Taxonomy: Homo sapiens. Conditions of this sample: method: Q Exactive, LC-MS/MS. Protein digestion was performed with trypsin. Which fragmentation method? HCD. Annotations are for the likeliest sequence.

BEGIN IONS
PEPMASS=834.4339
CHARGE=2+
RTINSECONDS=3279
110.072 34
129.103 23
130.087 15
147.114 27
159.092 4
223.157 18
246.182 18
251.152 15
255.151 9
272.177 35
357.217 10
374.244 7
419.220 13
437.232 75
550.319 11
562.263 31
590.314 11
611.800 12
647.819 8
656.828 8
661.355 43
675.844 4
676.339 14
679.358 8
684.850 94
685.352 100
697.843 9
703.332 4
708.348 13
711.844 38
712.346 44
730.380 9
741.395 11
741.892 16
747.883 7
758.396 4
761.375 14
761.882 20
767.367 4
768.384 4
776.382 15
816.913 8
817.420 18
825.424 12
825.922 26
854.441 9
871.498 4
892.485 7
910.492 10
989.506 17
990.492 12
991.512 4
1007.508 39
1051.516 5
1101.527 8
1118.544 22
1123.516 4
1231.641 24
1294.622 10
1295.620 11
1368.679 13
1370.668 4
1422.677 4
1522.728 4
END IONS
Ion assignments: 147.114 y1 +K, 246.182 y2 +V, 374.244 y3 +Q, 590.314 y5 +SE, 661.355 y6 +A, 776.382 y7 +N(deam), 989.506 y9 +GR, 1118.544 y10 +E, 1231.641 y11 +I, 1368.679 y12 +H, 684.850 y12^2, 741.395 y13^2 +I, 437.232 b3 +WIH, 550.319 b4 +I, 679.358 b5 +E, 892.485 b7 +GR, 1007.508 b8 +N(deam), 1294.622 b11 +ASE, 647.819 b11^2, 1422.677 b12 +Q, 711.844 b12^2, 761.375 b13^2 +V, 129.103 y1-18, 130.087 y1-17, 357.217 y3-17, 1101.527 y10-17, 675.844 y12-18^2, 676.339 y12-17^2, 419.220 b3-18, 990.492 b8-17, 703.332 b12-17^2, 272.177 a2, 825.424 parent-18^2, 825.922 parent-17^2, 223.157 int(IH-28), 251.152 int(IH), 110.072 immonium H, 159.092 immonium W, 685.352 y12^2 13C, 712.346 b12^2 13C, 741.892 y13^2 13C, 761.882 b13^2 13C, 1295.620 b11 13C
First choice: WIHIEGRN(deam)ASEQVK (confident)
Calculated monoisotopic mass: 1666.8427 Da; Mass error: +6.3 ppm; Explained intensity: 84%; Bonds covered: 11 of 13; Protein match: Ketohexokinase (KHK, P50053); Residues: 135-148; Species: Homo sapiens; Precursor neutral mass: 1666.853 Da; Order taken from the database: G6-R7, S10-E11